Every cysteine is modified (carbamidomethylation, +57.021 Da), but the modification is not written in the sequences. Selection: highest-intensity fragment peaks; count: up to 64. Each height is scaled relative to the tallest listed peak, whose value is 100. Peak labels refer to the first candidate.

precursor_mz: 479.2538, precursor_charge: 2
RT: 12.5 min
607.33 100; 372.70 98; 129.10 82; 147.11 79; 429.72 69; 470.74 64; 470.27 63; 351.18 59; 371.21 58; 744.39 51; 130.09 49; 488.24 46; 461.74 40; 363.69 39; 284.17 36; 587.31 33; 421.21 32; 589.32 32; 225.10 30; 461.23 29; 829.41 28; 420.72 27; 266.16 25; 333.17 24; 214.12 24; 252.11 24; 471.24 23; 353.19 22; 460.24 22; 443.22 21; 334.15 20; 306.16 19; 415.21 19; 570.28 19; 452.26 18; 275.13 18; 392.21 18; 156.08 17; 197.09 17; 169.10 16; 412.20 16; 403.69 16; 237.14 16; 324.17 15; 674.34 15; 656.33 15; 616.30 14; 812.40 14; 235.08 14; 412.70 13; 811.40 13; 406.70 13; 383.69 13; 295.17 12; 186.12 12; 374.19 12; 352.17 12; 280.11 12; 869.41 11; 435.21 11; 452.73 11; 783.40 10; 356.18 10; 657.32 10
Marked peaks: y1 at 147.11, y2 at 284.17, y3 at 371.21, y5 at 607.33, y6 at 744.39, y6²⁺ at 372.70, y7²⁺ at 429.72, b2 at 214.12, b3 at 351.18, b4 at 488.24, b5 at 587.31, b6 at 674.34, b7 at 811.40, y1-H2O at 129.10, y1-NH3 at 130.09, y2-H2O at 266.16, y3-H2O at 353.19, y4-H2O at 452.26, y5-H2O at 589.32, y5-H2O²⁺ at 295.17, y6-H2O²⁺ at 363.69, y7-H2O²⁺ at 420.72, y7-NH3²⁺ at 421.21, b2-NH3 at 197.09, b3-H2O at 333.17, b3-NH3 at 334.15, b5-NH3 at 570.28, b6-H2O at 656.33, a2 at 186.12, a4 at 460.24, a7 at 783.40, p-NH3²⁺ at 470.74, internal-SH at 225.10, internal-HV at 237.14, internal-NH at 252.11, internal-HH at 275.13, internal-HVS-H2O at 306.16, internal-HVS at 324.17, internal-HHV at 374.19, internal-HHVS at 461.23
Likeliest peptide: VNHHVSHK
How sure: 99%
Not ruled out: nothing close
Modifications: none
Molecular formula: C41H64N16O11
From protein: Transcobalamin-like C-terminal domain-containing protein (tcn2, A0A8C4IJE5)
Position in protein: 165-172
Species: Dicentrarchus labrax
Order not fixed by the main ion series: none

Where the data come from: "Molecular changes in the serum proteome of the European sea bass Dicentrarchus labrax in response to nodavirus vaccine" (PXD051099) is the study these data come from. Source organism: Dicentrarchus labrax. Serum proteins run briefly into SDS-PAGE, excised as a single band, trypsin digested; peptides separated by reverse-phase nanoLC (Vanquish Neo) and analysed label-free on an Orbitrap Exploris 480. The sample: material: blood serum. Digested with trypsin. The mass spectrometer was Orbitrap Exploris 480.